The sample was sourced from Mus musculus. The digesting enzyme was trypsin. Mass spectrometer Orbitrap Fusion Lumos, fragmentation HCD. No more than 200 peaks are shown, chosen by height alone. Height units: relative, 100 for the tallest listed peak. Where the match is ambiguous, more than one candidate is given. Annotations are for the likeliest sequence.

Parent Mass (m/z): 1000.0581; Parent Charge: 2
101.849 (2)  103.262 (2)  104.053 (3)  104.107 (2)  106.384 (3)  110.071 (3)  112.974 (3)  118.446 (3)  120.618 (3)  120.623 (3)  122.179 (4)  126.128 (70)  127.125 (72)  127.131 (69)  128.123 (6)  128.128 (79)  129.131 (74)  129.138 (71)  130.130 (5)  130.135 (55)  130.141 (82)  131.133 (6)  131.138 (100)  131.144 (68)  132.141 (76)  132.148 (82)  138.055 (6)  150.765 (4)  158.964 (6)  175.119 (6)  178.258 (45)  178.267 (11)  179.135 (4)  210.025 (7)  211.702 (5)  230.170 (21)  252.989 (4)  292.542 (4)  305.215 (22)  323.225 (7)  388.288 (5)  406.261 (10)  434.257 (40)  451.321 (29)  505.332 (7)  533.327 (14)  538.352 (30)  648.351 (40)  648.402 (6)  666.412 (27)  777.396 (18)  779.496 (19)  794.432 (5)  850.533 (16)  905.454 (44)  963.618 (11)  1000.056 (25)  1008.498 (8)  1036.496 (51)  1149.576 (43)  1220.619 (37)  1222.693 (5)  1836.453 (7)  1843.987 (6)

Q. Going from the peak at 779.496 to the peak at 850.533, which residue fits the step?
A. Gap 71.037: alanine (A), residue mass 71.037.

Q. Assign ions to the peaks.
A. tag reporter at 131.138; tag reporter at 132.148; tag reporter at 130.141; tag reporter at 128.128; tag reporter at 132.141; tag reporter at 129.131; tag reporter at 127.125; tag reporter at 129.138; tag reporter at 126.128; tag reporter at 127.131; tag reporter at 131.144; tag reporter at 130.135; b6 at 1036.496; b5 at 905.454; b7 at 1149.576; b1 at 434.257; b3 at 648.351; b8 at 1220.619; y2 at 538.352; y1 at 451.321; y3 at 666.412; parent++ at 1000.056; whole tag at 305.215; y4 at 779.496; b4 at 777.396; y5 at 850.533; b2 at 533.327; y6 at 963.618; a1 at 406.261; a6 at 1008.498; a2 at 505.332; tag reporter at 131.133; tag reporter at 128.123; y3-H2O at 648.402; tag reporter at 130.130; immonium M at 104.053

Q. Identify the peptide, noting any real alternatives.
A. [+304.2071]-EVDEQMLAIQSK[+304.2071]
Match probability: 99%

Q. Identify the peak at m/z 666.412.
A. m/z 666.412 is labelled y3, which refers to the last 3 residues (QSK), charge 1+.

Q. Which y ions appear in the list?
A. y1, y2, y3, y4, y5 and y6.

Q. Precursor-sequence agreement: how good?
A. Error +3.2 ppm vs. calculated m/z 1000.0549.

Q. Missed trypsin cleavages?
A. Missed sites: 0.